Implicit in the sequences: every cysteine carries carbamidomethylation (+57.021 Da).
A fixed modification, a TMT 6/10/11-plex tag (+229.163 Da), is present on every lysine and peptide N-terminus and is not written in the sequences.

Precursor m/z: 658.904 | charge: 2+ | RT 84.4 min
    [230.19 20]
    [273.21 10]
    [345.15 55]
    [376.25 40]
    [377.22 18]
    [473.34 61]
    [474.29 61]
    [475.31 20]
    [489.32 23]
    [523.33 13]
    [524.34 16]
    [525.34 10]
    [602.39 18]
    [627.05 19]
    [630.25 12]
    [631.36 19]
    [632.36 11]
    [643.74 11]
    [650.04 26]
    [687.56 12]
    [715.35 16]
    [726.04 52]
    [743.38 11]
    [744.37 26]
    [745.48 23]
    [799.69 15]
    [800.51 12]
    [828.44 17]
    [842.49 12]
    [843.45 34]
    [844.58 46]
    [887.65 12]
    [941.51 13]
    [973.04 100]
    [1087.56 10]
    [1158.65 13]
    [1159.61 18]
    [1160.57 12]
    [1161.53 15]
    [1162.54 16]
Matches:
1) SRELEPK [leaning, 70%]
2) DPSWIIK [doubtful, 10%]
The evidence is split between these peptides.
Annotated peaks (top candidate): 473.34 y2 or b2 | 844.58 y5 | 376.25 y1 | 650.04 precursor-H2O++ | 602.39 y3 or b3 | 715.35 b4 or y4 | 941.51 b6

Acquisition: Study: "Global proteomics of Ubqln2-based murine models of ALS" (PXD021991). Species in the dataset: Homo sapiens and Mus musculus. Experimental condition: material: hippocampus; tmt channels: Ubqln2 knockout and wild type littermates mixed; method: TMT10-plex SPS-MS3, Orbitrap Fusion; fraction: 2. Cleavage enzyme: trypsin. Fragmentation technique: CID. Low-resolution MS/MS; allow 0.5 m/z on fragment masses.